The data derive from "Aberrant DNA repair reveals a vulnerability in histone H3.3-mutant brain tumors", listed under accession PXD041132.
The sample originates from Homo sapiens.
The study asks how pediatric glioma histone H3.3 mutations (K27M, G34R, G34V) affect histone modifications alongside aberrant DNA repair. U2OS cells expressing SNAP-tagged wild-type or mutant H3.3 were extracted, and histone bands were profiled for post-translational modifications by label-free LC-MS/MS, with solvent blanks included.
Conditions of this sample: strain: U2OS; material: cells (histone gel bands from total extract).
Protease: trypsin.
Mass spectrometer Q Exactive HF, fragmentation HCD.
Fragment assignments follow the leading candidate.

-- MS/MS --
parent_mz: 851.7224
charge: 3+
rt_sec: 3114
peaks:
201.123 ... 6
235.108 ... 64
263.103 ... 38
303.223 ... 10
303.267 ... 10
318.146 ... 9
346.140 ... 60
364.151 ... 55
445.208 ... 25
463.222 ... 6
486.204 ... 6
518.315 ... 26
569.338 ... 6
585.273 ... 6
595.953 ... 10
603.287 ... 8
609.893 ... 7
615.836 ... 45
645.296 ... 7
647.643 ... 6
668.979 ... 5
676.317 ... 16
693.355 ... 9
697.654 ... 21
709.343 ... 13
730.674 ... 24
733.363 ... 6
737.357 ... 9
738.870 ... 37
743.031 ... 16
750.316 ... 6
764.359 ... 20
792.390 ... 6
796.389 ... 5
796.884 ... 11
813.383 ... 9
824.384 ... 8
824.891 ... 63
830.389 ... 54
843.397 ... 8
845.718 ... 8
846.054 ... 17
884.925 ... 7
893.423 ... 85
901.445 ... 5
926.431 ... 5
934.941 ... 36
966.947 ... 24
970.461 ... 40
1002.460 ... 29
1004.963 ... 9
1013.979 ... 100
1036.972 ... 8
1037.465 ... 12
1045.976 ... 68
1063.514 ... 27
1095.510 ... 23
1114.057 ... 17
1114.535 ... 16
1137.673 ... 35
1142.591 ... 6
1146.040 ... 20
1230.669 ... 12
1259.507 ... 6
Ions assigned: y17-CH4SO 2+ (1013.979), y14 2+ (893.423), y17 2+ (1045.976), a2 (235.108), y13 2+ (824.891), b3-H2O (346.140), b3 (364.151), precursor-CH4SO 3+ (830.389), y9 2+ (615.836), y16-CH4SO 2+ (970.461), b2 (263.103), y11 2+ (738.870), y15-CH4SO 2+ (934.941), y16 2+ (1002.460), y18-CH4SO 2+ (1063.514), y4 (518.315), b4-H2O (445.208), y18 3+ (730.674), y15 2+ (966.947), y18 2+ (1095.510), y19 2+ (1146.040), y19 3+ (764.359), precursor-NH3 3+ (846.054), y17-NH3 2+ (1037.465), y9 (1230.669), y20 3+ (813.383), y17-H2O 2+ (1036.972), precursor-H2O 3+ (845.718), b7-H2O (750.316), internal TV (201.123), b12-CH4SO (1259.507), b4 (463.222), y12 2+ (796.389)
Putative peptide: DFTVSAM(ox)HGDMDQK(prop)ERDVIMR [good]
Monoisotopic mass: 2552.1458 Da; Share of listed intensity explained: 77%; Backbone bonds with an ion: 12 of 20; Protein match: Eukaryotic initiation factor 4A-I (EIF4A1, P60842); Precursor neutral mass: 2552.145 Da; Order taken from the database: M11-D12, Q13-D17, V18-R21